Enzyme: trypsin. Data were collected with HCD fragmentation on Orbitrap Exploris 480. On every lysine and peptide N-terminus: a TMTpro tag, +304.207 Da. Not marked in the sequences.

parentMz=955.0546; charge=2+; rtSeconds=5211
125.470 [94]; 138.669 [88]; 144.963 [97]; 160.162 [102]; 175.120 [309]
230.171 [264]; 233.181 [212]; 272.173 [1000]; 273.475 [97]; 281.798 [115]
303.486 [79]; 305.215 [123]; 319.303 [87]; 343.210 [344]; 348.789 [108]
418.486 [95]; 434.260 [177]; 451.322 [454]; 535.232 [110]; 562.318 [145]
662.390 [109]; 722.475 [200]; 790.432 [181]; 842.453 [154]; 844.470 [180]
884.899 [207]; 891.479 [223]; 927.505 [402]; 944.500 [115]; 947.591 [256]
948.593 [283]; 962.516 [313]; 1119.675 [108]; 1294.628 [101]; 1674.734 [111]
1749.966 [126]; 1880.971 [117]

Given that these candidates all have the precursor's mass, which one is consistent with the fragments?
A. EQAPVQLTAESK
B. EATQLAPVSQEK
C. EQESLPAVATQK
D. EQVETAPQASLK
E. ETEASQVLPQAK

Answer D: EQVETAPQASLK.

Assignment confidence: 0.99
Fragment ions: 451.322 y1 | 722.475 y4 | 947.591 y6 | 1119.675 y8 | 434.260 b1 | 562.318 b2 | 790.432 b4 | 891.479 b5 | 962.516 b6 | 944.500 b6-H2O | 305.215 whole tag | 948.593 y6 isotope